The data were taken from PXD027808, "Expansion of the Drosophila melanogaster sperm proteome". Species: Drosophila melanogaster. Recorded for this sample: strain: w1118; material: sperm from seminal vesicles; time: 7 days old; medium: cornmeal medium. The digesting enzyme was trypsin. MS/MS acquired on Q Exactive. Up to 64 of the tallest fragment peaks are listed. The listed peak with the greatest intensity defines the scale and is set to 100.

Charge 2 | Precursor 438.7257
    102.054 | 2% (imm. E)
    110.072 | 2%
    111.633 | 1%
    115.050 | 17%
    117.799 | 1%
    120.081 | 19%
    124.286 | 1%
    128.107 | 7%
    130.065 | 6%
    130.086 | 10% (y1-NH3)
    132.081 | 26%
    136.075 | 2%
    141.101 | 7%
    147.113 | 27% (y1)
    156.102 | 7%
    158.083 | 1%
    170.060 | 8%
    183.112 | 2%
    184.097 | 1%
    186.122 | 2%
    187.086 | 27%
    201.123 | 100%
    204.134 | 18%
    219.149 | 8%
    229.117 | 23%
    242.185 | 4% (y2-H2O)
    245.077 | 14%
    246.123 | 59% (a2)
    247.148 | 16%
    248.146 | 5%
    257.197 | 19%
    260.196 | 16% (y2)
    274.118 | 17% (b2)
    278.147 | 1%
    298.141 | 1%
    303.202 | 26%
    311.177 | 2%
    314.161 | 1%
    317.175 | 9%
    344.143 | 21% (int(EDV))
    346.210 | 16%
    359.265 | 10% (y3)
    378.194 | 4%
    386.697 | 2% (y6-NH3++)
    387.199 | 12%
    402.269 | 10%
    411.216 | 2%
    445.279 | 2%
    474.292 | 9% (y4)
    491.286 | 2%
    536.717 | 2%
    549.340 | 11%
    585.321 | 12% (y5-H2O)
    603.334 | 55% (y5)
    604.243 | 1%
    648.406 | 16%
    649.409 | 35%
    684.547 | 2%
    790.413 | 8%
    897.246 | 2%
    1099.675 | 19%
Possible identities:
#1 SWEDVLK [99%]
Formula: C40H61N9O13; Error: -2.3 ppm; Cleavages seen: 5 of 6; Residues the ladder does not order: S1-W2
Looks chimeric with: DIVFVVGK [z=2] - 204.134 (y2), 229.117 (b2), 303.202 (y3), 402.269 (y4), 549.340 (y5), 648.406 (y6)